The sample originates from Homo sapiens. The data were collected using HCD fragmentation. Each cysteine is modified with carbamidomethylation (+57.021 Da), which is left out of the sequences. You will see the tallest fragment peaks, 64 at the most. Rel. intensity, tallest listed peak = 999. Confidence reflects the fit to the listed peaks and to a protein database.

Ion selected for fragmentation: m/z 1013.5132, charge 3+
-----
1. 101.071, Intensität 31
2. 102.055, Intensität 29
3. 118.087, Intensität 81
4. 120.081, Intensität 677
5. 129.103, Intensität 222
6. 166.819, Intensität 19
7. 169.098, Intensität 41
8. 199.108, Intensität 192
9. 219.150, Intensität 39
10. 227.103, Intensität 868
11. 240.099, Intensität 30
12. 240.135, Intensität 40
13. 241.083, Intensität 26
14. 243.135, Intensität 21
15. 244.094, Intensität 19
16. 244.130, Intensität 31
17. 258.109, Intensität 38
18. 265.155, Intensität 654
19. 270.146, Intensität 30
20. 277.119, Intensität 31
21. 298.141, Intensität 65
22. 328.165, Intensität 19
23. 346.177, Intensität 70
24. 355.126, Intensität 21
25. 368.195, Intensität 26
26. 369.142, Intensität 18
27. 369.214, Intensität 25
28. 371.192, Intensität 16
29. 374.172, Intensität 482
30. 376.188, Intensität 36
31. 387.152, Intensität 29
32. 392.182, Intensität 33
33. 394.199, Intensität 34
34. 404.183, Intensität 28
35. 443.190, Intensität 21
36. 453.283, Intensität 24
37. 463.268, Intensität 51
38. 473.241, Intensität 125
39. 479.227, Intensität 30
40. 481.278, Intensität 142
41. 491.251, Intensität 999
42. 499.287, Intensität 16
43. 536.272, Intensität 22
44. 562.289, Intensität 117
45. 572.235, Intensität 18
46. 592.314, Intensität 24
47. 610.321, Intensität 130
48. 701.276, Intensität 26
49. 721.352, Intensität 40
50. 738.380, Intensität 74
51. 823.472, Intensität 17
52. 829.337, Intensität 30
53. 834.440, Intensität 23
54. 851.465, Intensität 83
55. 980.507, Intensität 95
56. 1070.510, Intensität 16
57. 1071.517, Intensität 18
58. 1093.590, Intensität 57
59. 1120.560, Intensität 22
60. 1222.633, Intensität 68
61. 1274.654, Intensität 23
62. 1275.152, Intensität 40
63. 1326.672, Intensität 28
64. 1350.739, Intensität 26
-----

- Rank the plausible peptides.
  (pyro)-QQKLEQLELEKQKLQEEQENAPEFV (confidence 99%)

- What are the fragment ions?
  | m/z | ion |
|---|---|
| 101.07 | Q immonium |
| 102.06 | E immonium |
| 118.09 | y(1) |
| 120.08 | F immonium |
| 169.10 | int(AP) |
| 199.11 | int(PE-CO) |
| 227.10 | int(PE) |
| 240.10 | b(2) |
| 243.14 | int(LE) |
| 244.09 | int(EN) |
| 258.11 | int(EQ) |
| 265.16 | y(2) |
| 277.12 | int(EF) |
| 298.14 | int(APE) |
| 368.20 | b(3) |
| 369.14 | int(QEE-H2O) |
| 371.19 | int(LEQ) |
| 374.17 | int(PEF) |
| 376.19 | y(3)-H2O |
| 387.15 | int(QEE) |
| 394.20 | y(3) |
| 443.19 | int(QENA) |
| 453.28 | a(4) |
| 463.27 | b(4)-H2O |
| 473.24 | y(4)-H2O |
| 481.28 | b(4) |
| 491.25 | y(4) |
| 499.29 | int(QKLE) |
| 562.29 | y(5) |
| 592.31 | b(5)-H2O |
| 610.32 | b(5) |
| 721.35 | b(6)-NH3 |
| 738.38 | b(6) |
| 823.47 | a(7) |
| 834.44 | b(7)-NH3 |
| 851.47 | b(7) |
| 980.51 | b(8) |
| 1093.59 | b(9) |
| 1222.63 | b(10) |
| 1274.65 | b(21)^2+ |
| 1275.15 | b(21)^2+ 13C |
| 1350.74 | b(11) |

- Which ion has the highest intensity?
  For m/z 491.251, the assignment is y(4): the last 4 residues (PEFV), charge 1+.

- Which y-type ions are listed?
  y1, y2, y3, y4 and y5.

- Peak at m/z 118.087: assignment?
  The peak at m/z 118.087 is the ion y(1), which here means the last residue (V), charge 1+.